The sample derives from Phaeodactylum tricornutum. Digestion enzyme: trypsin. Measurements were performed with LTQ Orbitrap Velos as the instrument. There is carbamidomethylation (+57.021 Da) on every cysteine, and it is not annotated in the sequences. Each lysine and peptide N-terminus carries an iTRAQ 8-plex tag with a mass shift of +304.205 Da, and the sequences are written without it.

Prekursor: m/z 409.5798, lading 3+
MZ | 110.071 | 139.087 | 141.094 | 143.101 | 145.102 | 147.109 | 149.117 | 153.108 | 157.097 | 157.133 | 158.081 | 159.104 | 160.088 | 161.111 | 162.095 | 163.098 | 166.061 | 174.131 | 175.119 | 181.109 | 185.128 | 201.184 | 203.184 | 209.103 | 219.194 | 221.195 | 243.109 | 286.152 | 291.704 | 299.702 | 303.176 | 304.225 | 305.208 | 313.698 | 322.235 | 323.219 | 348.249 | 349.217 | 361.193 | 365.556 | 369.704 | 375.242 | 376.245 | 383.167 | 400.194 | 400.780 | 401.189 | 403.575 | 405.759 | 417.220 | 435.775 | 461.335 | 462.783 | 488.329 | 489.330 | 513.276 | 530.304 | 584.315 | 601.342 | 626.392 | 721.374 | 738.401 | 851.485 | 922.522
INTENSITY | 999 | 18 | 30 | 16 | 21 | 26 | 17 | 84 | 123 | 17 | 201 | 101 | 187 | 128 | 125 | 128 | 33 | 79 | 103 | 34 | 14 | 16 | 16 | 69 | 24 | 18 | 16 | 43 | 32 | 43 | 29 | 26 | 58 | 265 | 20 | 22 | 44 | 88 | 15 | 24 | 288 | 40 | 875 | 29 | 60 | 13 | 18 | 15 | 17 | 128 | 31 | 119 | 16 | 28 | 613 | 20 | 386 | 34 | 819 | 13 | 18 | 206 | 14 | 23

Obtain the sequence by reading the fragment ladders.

The precursor has m/z 409.5798 and charge 3+, which gives a neutral mass of 1225.718 Da.

y ladder as read from the C-terminus, with water plus a proton (19.018) as the base:
y1 175.119: +156.101 = R
y2 303.176: +128.057 = Q
y3 417.220: +114.044 = N
y4 530.304: +113.084 = L/I
y5 601.342: +71.038 = A
y6 738.401: +137.059 = H
y7 851.485: +113.084 = L/I
Subtract the last y ion from the whole peptide (MH+): 375.24 = A with the terminal +304.21

The b series goes from the N-terminus, and its starting value is a proton (1.007):
b1 376.245: +375.238 = A with the terminal +304.21
b2 489.330: +113.085 = L/I
b3 626.392: +137.062 = H

The peptide AIHALNQR is the match, with a theoretical mass of 1225.720 Da. The masses do not tell L from I, so that choice is not read from the ladders.

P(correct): 99%
Peak labels: 110.071 (immonium H), 157.133 (int AL-CO), 175.119 (y1), 181.109 (int HA-CO), 185.128 (int AL), 209.103 (int HA), 243.109 (int NQ), 286.152 (y2-NH3), 303.176 (y2), 313.698 (b3²⁺), 349.217 (b4²⁺), 361.193 (y6-NH3²⁺), 369.704 (y6²⁺), 376.245 (b1), 400.194 (y3-NH3), 403.575 (p-H2O³⁺), 405.759 (b5²⁺), 417.220 (y3), 461.335 (a2), 462.783 (b6²⁺), 489.330 (b2), 513.276 (y4-NH3), 530.304 (y4), 584.315 (y5-NH3), 601.342 (y5), 626.392 (b3), 721.374 (y6-NH3), 738.401 (y6), 851.485 (y7)